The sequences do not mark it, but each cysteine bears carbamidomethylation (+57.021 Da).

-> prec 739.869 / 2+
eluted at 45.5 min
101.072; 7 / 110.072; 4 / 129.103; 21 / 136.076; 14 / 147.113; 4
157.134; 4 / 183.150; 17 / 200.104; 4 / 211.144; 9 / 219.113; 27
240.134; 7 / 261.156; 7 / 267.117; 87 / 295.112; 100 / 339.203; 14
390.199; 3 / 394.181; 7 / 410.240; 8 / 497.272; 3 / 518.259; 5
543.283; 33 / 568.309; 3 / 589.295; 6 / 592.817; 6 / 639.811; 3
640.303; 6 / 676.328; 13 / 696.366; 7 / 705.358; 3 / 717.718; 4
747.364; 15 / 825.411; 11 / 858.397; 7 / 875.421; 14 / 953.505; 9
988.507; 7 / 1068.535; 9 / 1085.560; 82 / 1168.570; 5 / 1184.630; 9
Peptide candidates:
- YMVPLQASAQEKN - 99%
Mods: none
Formula: C64H103N17O21S
Intensity explained: 81%
Protein match: Solute carrier family 22 member 6 (SLC22A6, Q4U2R8)
Location: 549-561
Interpreted peaks: [(101.072, "imm(Q)"), (136.076, "imm(Y)"), (183.150, "int(PL-CO)"), (200.104, "int(QA)"), (211.144, "int(PL)"), (261.156, "y2"), (267.117, "a2"), (295.112, "b2"), (339.203, "int(PLQ)"), (390.199, "y3"), (394.181, "b3"), (410.240, "int(PLQA)"), (497.272, "int(PLQAS)"), (518.259, "y4"), (543.283, "y10(2+)"), (568.309, "int(PLQASA)"), (589.295, "y5"), (592.817, "y11(2+)"), (676.328, "y6"), (747.364, "y7"), (858.397, "y8-NH3"), (875.421, "y8"), (988.507, "y9"), (1068.535, "y10-NH3"), (1085.560, "y10"), (1184.630, "y11")]

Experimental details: The sample derives from Homo sapiens. Recorded for this sample: material: kidney tissue; method: LC-MS/MS, Q Exactive HF. Spectra were acquired by HCD fragmentation.